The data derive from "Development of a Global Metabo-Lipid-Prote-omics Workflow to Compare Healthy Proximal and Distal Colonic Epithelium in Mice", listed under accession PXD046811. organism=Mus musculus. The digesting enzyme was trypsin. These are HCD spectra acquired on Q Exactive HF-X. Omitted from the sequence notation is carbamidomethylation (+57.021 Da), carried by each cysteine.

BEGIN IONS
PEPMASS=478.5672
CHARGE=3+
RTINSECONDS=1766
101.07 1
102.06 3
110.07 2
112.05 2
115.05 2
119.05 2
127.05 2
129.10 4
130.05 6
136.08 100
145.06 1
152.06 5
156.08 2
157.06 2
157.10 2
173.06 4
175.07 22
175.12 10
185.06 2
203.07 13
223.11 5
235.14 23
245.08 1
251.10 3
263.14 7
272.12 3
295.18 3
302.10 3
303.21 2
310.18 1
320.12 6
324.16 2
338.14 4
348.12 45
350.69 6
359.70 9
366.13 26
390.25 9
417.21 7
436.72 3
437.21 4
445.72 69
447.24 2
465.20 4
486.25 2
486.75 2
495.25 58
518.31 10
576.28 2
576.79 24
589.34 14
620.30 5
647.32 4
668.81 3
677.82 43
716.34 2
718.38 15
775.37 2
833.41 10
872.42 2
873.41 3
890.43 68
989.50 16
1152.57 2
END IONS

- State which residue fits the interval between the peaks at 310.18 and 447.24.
  The two peaks differ by 137.06; this matches histidine (H), residue mass 137.06.

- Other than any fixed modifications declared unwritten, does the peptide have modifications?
  No modifications to list.

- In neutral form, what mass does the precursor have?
  1432.680 Da, which is the difference m/z − 1.00728 multiplied by 3.

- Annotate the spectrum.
  310.18,y2 +YK
447.24,y3 +H
576.28,y4 +E
647.32,y5 +A
324.16,y5^2+
775.37,y7 +GA
716.34,b6
129.10,y1-18
101.07,immonium Q
102.06,immonium E
110.07,immonium H
136.08,immonium Y

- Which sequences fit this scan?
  {"KWEQSGAAEHYK": 0.99}

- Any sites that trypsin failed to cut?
  No cut occurred after K1, so the count is 1.

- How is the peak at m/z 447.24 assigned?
  The m/z 447.24 peak is y3, meaning the last 3 residues (HYK), charge 1+.